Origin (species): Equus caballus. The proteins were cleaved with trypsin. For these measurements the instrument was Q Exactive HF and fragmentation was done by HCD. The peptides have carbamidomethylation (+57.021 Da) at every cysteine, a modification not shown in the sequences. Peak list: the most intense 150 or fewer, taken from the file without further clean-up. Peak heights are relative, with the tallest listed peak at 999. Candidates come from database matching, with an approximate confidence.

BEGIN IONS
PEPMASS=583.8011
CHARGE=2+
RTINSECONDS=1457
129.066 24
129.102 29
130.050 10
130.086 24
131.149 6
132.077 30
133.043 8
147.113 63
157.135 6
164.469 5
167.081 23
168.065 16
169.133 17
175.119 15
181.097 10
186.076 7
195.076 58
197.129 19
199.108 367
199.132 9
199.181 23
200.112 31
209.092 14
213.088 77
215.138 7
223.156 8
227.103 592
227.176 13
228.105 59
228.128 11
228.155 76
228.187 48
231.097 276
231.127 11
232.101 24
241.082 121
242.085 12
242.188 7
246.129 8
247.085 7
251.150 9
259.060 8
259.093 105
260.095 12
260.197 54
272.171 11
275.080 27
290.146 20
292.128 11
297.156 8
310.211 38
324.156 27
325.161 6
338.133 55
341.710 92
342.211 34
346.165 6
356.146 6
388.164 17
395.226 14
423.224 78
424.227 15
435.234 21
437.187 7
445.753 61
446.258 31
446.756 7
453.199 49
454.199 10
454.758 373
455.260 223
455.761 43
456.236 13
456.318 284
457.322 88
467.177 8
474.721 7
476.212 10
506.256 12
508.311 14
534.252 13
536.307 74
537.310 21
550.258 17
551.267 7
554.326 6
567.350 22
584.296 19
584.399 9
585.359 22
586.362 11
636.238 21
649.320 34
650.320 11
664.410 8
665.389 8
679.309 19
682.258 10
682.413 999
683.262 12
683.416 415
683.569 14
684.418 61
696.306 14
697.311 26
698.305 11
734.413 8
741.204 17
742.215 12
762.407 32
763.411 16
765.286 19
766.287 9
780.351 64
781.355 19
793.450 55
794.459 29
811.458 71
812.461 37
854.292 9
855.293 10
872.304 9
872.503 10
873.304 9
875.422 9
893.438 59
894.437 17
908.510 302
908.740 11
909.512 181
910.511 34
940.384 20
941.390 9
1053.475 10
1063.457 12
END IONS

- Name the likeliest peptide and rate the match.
  EEPEPEPVLK (99%)

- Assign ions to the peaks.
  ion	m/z
y1	147.11
y2	260.20
y4	456.32
y6	682.41
y6++	341.71
y7	811.46
y8	908.51
y8++	454.76
b2	259.09
b3	356.15
y1-H2O	129.10
y1-NH3	130.09
y2-H2O	242.19
y5-H2O	567.35
y6-NH3	665.39
y7-H2O	793.45
y8-H2O++	445.75
b2-H2O	241.08
b3-H2O	338.13
b4-H2O	467.18
a2	231.10
int. PV-CO	169.13
int. PV	197.13
int. EP-CO	199.11
int. EP-H2O	209.09
int. EP	227.10
int. PVL	310.21
int. PEP	324.16
int. PEPV	423.22
int. EPEP	453.20
int. PEPVL	536.31
int. PEPEPV	649.32
int. EP-CO 13C	200.11
int. EP 13C	228.11
a2 13C	232.10
b2-H2O 13C	242.09
b2 13C	260.10
int. PEP 13C	325.16
y6++ 13C	342.21
int. PEPV 13C	424.23
y8-H2O++ 13C	446.26
y8-H2O++ 13C2	446.76
int. EPEP 13C	454.20
y8++ 13C	455.26
y8++ 13C2	455.76
y4 13C	457.32
int. PEPVL 13C	537.31
int. PEPEPV 13C	650.32
y6 13C	683.42
y6 13C2	684.42
y7-H2O 13C	794.46
y7 13C	812.46
y8 13C	909.51
y8 13C2	910.51
Likely co-fragmented peptide: NCLTEDYPR (2+, m/z 584.26): y1 175.12, y2 272.17, b2 275.08, b3 388.16, y3 435.23, y4 550.26, y5 679.31, y6 780.35, y7 893.44